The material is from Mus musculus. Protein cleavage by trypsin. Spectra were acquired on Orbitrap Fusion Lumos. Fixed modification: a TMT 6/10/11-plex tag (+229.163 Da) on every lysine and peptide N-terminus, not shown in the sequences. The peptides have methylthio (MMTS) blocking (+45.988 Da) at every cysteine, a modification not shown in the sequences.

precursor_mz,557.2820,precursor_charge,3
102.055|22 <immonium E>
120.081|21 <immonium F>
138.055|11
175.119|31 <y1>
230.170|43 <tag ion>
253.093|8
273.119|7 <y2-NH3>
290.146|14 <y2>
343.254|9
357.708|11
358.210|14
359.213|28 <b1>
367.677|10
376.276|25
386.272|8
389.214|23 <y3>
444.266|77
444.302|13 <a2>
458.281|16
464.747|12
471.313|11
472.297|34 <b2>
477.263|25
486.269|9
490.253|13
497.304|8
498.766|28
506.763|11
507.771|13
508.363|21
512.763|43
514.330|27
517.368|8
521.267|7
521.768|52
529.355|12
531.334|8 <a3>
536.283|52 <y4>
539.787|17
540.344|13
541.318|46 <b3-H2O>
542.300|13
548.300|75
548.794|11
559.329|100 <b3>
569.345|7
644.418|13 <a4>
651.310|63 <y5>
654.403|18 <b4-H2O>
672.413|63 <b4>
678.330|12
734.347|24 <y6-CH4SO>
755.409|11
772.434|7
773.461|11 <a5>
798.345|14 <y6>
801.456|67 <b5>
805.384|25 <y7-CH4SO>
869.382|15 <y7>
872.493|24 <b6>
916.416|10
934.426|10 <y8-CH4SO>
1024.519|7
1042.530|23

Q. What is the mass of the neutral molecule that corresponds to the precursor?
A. Mass (neutral) 1668.824 Da, computed as (m/z − 1.00728) × 3.

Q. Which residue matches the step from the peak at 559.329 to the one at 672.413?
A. Observed difference: 113.084. Matching residue: leucine or isoleucine (L/I). Residue mass: 113.084.

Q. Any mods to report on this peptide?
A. Yes, this peptide has oxidation on M7.

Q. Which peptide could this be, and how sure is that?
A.
* EISLEAM(+15.99)DFVDR	0.99

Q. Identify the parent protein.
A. Titin (Ttn, A2ASS6), residues 33262 to 33273.

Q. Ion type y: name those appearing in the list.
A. y1, y2, y3, y4, y5, y6 and y7.

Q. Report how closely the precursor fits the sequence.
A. Compared with the calculated m/z (557.2817), the error amounts to +0.6 ppm.